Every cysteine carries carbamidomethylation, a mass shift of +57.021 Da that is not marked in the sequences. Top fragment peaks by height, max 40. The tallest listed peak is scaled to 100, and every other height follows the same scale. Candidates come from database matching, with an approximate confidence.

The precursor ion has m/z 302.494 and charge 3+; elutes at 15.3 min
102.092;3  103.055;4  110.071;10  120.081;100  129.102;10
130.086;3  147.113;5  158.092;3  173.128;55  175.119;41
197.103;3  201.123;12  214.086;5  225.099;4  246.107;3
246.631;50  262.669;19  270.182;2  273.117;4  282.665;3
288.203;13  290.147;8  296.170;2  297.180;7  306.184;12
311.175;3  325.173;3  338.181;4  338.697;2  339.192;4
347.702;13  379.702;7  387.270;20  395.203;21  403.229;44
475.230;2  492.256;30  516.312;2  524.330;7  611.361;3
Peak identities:
y(1) +R	175.119
y(2) +I	288.203
y(3) +V	387.270
y(4) +H	524.330
y(4)²⁺	262.669
y(5) +S	611.361
y(5)²⁺	306.184
y(6)²⁺ +M(ox)	379.702
y(1)-NH3	158.092
y(5)-H2O²⁺	297.180
y(6)-CH4SO²⁺	347.702
internal SH-CO	197.103
internal SH	225.099
imm. H	110.071
imm. F	120.081
Possible sequences:
* FM(ox)SHVIR - 0.99
Modifications: oxidation on M2
Calculated mass: 904.4589 Da
Explained intensity: 48%
From protein: Leucine-rich repeat-containing protein 37B (LRRC37B, Q96QE4)
Species: Homo sapiens
Residues whose order the peaks leave open: none

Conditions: Taxon: Homo sapiens. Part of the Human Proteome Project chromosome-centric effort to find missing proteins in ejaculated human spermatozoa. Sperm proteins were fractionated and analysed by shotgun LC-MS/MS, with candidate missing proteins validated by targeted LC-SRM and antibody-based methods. The protease used was trypsin. How were the ions fragmented? By HCD.